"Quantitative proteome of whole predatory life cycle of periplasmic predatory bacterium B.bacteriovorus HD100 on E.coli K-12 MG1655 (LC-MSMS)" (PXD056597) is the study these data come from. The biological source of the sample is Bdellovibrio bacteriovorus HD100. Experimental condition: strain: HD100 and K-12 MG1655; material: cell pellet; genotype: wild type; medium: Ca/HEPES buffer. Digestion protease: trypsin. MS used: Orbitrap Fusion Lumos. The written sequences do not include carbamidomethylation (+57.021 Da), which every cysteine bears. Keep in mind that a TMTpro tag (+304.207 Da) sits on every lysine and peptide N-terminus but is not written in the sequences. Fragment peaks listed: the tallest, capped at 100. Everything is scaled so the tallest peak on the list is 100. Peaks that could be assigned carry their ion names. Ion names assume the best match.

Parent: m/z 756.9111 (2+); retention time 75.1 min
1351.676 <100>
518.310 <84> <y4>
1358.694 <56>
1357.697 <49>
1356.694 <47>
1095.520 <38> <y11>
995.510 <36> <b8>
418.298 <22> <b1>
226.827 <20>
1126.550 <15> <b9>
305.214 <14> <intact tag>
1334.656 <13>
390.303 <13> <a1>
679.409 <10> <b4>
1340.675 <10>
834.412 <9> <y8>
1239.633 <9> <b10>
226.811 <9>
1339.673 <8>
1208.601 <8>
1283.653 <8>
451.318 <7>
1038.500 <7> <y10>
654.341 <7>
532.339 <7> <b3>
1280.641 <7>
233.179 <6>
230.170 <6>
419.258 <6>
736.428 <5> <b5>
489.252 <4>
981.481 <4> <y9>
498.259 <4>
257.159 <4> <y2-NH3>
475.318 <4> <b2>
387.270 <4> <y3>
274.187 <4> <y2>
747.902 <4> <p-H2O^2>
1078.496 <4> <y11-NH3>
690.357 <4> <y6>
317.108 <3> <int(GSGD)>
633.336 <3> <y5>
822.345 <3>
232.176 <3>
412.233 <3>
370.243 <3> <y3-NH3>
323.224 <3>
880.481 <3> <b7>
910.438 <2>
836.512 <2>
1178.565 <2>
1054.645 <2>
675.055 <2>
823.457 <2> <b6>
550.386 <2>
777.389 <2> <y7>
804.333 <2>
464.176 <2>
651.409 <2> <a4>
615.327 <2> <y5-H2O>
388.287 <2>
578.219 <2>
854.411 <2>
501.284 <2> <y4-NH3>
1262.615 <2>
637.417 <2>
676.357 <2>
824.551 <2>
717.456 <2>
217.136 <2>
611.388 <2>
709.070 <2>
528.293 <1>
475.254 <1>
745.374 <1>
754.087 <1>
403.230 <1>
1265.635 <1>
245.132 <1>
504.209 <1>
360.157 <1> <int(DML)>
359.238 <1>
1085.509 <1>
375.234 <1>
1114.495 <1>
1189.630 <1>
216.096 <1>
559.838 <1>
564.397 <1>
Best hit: LGGFGSGDMLVR, 99%
Modifications: only the fixed ones | Formula: C60[13C]7H110N16[15N]2O19S | Calculated mass: 1511.8091 Da | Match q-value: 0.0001 | Protein: Chaperone protein DnaJ (dnaJ, Q6MGQ2) | Location: 279-290 | Neutral mass: 1511.808 Da